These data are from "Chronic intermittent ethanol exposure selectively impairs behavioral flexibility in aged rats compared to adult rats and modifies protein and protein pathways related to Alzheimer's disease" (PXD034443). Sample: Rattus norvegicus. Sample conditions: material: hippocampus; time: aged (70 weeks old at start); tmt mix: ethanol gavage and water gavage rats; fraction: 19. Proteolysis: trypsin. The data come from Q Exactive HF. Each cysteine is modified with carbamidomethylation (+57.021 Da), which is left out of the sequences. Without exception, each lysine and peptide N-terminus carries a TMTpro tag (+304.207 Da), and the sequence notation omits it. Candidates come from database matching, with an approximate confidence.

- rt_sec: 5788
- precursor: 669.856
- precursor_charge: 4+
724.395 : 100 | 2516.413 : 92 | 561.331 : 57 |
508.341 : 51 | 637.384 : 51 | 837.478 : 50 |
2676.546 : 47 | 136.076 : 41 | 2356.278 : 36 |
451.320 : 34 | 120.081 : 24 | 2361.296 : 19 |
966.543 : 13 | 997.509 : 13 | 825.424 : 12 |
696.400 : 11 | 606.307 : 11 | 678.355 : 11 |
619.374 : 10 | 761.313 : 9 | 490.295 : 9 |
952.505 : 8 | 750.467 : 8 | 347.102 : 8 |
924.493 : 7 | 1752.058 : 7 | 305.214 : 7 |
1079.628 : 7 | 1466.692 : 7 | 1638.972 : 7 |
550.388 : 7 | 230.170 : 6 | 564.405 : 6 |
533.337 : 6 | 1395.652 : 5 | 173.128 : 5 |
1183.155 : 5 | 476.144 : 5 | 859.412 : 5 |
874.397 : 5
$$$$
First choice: GAGAYICGEETALIESIEGK
P(correct): 99%
Calculated mass: 2675.3973 Da; Explained intensity: 60%; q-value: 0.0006; Protein match: NADH dehydrogenase [ubiquinone] flavoprotein 1, mitochondrial (Ndufv1, A0A8I6ALF5); Protein's organism: Rattus norvegicus; Observed mass: 2675.395 Da; Order taken from the database: G1-G3, G8-L13, E15-S16
Identified fragments: 451.320 (y1), 508.341 (y2), 637.384 (y3), 750.467 (y4), 966.543 (y6), 1079.628 (y7), 490.295 (b3), 561.331 (b4), 724.395 (b5), 837.478 (b6), 997.509 (b7), 619.374 (y3-H2O), 1395.652 (b11-H2O), 1466.692 (b12-H2O), 533.337 (a4), 696.400 (a5), 347.102 (CGE internal), 476.144 (CGEE internal), 136.076 (Y immonium), 305.214 (whole tag)